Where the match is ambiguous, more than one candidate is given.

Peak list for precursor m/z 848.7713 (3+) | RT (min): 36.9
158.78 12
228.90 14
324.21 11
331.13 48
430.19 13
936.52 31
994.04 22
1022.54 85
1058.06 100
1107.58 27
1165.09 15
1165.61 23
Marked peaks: 936.52 y18 2+ | 994.04 y19 2+ +D | 1022.54 y20 2+ +G | 1058.06 y21 2+ +A | 331.13 b3 +TND | 430.19 b4 +V
What it could be:
* TNDVAGDGTTTATLLAQAIVREGNR [90%]
PTMs: none; Theoretical neutral mass: 2543.2940 Da; Mass error: -0.7 ppm; Cleavages seen: 5 of 24; From protein: Chaperonin GroEL (groL, A0A4P9CBZ7); Protein's organism: Eubacterium maltosivorans; Precursor neutral mass: 2543.292 Da; Residues the ladder does not order: T1-D3, G8-R25

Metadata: The sample was obtained from Eubacterium maltosivorans. The sample: material: cells; medium: basal medium with 2.5 g/L peptone and 2.5 g/L yeast extract; time: late exponential phase. Proteins were cut into peptides with trypsin. Acquired on Orbitrap Exploris 480 with HCD.